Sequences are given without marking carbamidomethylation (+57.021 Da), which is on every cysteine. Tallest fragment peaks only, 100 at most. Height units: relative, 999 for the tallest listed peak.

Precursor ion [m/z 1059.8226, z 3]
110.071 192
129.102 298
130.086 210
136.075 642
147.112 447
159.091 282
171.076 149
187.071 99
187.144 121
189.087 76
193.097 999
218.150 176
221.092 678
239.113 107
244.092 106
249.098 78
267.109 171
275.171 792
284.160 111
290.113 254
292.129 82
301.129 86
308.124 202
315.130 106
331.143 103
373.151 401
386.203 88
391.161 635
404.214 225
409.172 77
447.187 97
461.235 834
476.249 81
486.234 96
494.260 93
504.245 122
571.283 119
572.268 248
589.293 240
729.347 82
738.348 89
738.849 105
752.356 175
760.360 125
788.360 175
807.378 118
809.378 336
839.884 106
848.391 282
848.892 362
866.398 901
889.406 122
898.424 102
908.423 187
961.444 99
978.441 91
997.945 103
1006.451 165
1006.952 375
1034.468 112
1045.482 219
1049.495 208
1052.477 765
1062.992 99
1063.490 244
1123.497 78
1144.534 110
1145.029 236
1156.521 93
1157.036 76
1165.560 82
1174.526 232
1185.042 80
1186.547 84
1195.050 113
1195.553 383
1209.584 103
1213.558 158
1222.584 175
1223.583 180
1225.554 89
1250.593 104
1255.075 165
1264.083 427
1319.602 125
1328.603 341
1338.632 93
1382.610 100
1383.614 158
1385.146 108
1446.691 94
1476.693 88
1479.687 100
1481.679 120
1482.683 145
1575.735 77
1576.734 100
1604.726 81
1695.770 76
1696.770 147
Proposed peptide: unidentified
Neutral mass: 3176.446 Da

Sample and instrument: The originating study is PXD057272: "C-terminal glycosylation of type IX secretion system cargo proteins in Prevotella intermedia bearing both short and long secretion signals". Source species: Prevotella intermedia ATCC 25611 = DSM 20706. Conditions of this sample: strain: ATCC 25611; medium: brain-heart infusion and tryptic soy broth with hemin, vitamin K and cysteine; time: 24 h growth. Proteolysis was carried out with trypsin. Data acquired on Orbitrap Fusion Lumos.